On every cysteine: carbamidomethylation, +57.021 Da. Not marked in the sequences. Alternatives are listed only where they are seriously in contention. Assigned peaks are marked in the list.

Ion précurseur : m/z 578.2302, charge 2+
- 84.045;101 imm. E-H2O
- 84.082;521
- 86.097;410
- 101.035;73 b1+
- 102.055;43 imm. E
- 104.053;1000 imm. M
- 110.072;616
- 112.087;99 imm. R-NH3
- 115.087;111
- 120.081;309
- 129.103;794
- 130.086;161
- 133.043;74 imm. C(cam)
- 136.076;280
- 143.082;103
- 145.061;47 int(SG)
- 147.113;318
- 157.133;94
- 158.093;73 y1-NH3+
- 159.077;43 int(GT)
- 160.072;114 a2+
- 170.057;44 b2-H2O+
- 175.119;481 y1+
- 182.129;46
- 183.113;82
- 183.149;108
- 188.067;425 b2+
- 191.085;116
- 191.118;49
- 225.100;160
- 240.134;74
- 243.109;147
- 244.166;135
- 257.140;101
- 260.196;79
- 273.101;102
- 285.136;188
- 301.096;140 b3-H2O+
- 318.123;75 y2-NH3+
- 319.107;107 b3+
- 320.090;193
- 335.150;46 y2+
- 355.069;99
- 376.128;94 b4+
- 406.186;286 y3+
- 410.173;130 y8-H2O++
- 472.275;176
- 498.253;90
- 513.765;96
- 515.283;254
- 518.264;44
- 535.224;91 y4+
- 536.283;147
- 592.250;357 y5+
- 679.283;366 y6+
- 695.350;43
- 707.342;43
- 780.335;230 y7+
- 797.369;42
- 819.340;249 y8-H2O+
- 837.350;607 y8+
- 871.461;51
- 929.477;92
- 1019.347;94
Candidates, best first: {"(+43.01)-GSMGTSGEACR": "99%"}
Modified residues: carbamylation on the N-terminus
Chemical formula: C41H70N16O19S2
Precursor error: +1.2 ppm
Matched intensity: 45%
Protein's organism: Homo sapiens
Order not shown by the fragments: none

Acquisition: Species: Homo sapiens. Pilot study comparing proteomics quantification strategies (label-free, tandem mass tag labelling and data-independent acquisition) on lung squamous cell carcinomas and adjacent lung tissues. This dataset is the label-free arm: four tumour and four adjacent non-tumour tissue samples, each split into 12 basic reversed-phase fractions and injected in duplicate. Sample details: material: lung tissue; clinical group: lung squamous cell carcinoma tumor; method: label-free LC-MS/MS, Q Exactive, basic reversed-phase fractionation; fraction: bRPLC fraction 08. Peptides were produced with trypsin as the protease. Fragmentation mode: HCD.